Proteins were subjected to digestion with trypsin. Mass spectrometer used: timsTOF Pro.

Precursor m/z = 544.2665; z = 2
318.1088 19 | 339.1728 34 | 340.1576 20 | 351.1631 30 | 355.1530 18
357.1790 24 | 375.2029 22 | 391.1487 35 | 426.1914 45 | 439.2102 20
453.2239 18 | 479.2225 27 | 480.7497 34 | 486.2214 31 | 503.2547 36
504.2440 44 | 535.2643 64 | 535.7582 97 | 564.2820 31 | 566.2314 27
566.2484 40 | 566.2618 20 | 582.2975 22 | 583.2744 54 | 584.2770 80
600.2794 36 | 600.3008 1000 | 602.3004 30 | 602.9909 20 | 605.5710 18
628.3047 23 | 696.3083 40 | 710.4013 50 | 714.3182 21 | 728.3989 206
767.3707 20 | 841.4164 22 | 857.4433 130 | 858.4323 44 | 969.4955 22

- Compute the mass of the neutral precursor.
  1086.518 Da; that is (m/z − 1.00728) times 2.

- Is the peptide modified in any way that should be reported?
  No, none to report.

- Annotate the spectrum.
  [(357.1790, "y3-17"), (426.1914, "int. PEQA"), (486.2214, "y4-17"), (503.2547, "y4"), (535.2643, "precursor-18^2"), (535.7582, "precursor-17^2"), (582.2975, "y5-18"), (583.2744, "y5-17"), (600.3008, "y5"), (696.3083, "b6-18"), (710.4013, "y6-18"), (714.3182, "b6"), (728.3989, "y6"), (857.4433, "y7")]

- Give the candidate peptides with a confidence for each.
  ETEKPEQAR
Estimated confidence: confident

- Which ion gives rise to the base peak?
  What appears at m/z 600.3008 is y5, namely the last 5 residues (PEQAR), charge 1+.

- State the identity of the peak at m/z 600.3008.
  The identity of the m/z 600.3008 peak is y5: the last 5 residues (PEQAR), charge 1+.

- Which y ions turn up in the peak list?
  y4, y5, y6 and y7.